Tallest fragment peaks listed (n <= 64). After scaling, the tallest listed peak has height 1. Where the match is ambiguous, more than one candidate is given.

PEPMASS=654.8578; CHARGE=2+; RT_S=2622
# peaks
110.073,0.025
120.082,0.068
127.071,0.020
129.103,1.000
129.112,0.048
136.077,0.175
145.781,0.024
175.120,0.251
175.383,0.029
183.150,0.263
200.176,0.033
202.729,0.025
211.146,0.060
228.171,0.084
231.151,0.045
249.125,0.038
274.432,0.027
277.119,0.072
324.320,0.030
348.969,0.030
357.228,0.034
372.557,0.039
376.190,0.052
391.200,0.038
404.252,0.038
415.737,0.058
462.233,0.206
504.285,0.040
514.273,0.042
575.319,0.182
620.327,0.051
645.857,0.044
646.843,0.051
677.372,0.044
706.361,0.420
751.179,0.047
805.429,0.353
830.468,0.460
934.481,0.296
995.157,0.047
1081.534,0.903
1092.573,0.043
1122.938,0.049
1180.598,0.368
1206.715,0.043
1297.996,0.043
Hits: {"KVFEVMLATDR": "confident"}
PTMs: none | Molecular formula: C58H97N15O17S | Mass error: +7.9 ppm | Share of listed intensity explained: 50% | Organism: Homo sapiens | Neutral mass: 1307.701 Da
Identified fragments:
y1	175.120
y3	391.200
y4	462.233
y5	575.319
y6	706.361
y7	805.429
y8	934.481
y9	1081.534
b2	228.171
b4	504.285
b2-NH3	211.146
b3-H2O	357.228
a2	200.176
precursor-H2O++	645.857
internal-FE-CO	249.125
internal-FE	277.119
internal-VFE	376.190
immonium F	120.082

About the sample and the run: Sampled organism(s): Homo sapiens. Fragment ions were generated by HCD.